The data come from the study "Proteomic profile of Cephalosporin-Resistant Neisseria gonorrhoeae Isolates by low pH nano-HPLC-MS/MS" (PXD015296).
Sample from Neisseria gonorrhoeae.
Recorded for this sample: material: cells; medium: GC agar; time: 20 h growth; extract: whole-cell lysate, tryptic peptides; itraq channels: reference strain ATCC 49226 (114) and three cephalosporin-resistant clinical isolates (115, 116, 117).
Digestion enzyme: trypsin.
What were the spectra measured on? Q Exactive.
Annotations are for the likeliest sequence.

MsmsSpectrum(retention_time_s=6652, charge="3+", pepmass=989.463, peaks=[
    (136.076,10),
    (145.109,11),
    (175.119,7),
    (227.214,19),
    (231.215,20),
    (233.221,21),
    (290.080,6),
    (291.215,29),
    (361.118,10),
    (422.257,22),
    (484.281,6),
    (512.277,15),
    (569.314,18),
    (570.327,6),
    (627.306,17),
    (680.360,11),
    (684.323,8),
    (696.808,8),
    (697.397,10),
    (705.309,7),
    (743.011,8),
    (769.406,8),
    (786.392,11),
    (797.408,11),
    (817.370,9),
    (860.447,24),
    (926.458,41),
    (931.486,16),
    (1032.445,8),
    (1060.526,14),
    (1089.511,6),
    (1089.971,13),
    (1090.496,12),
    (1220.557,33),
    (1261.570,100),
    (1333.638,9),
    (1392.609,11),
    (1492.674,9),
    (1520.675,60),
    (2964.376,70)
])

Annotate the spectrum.
y1 +K[iTRAQ4plex] 291.215, y2 +M 422.257, y5 +YQF 860.447, y6 +A 931.486, y7 +E 1060.526, y8 +C[Carbamidomethyl] 1220.557, y9 +I 1333.638, b3 +[iTRAQ4plex]-MVH 512.277, b4 +N[Deamidated] 627.306, b5 +G 684.323, b6 +I 797.408, b7 +E 926.458, b8 +Y 1089.511, b10 +GD 1261.570, b11 +M 1392.609, b11(2+) 696.808, b12 +Q 1520.675, b13(2+) +L 817.370, y4-17 680.360, a3 484.281, a12 1492.674, internal C[Carbamidomethyl]E 290.080, internal C[Carbamidomethyl]EA 361.118, Y immonium 136.076, intact tag 145.109

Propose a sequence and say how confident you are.
[iTRAQ4plex]-MVHN[Deamidated]GIEYGDMQLIC[Carbamidomethyl]EAYQFMK[iTRAQ4plex] [0.99]

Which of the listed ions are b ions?
b3, b4, b5, b6, b7, b8, b10, b11, b12 and b13.